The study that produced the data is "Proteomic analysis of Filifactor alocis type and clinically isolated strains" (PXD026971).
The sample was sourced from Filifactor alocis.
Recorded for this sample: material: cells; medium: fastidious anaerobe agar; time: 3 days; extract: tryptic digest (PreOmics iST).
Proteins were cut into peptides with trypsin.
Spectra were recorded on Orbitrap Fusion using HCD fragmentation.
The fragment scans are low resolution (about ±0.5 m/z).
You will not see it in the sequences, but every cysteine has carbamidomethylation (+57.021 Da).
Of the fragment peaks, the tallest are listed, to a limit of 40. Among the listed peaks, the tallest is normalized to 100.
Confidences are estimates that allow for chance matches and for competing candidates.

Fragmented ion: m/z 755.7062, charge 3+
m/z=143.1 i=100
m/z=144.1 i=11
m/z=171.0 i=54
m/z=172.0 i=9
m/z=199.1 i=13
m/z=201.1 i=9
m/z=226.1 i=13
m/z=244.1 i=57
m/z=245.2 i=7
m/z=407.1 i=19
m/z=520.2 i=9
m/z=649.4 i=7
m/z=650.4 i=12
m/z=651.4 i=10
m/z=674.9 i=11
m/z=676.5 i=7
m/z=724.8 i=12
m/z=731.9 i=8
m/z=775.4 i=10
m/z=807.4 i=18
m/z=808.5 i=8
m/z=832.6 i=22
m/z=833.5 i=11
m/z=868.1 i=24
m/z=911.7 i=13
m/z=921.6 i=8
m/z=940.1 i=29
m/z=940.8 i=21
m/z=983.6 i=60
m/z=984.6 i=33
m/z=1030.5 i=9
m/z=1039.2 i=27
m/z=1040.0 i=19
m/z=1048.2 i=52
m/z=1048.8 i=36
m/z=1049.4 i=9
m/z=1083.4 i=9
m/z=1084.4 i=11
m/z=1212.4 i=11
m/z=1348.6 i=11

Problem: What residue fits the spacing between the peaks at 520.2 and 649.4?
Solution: The peaks are 129.2 apart, matching glutamate (E) with residue mass 129.0.

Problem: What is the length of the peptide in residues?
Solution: Length: 21 residues.

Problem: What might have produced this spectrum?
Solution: AVESGSADSLHQYLSAELYPK (0.99)

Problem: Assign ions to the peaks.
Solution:
- a2, 143.1
- b2, 171.0
- y2-H2O, 226.1
- y2, 244.1
- y3, 407.1
- y4, 520.2
- y5, 649.4
- y11++, 674.9
- y12++ or y20+++, 731.9
- y13++, 775.4
- y7, 807.4
- y7 13C, 808.5
- y14++, 832.6
- y15++, 868.1
- y16++, 911.7
- b18-NH3++, 921.6
- y17++, 940.1
- y18++, 983.6
- y19++, 1048.2
- y9, 1083.4
- y11, 1348.6

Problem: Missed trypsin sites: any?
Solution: No.

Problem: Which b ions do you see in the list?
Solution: b2.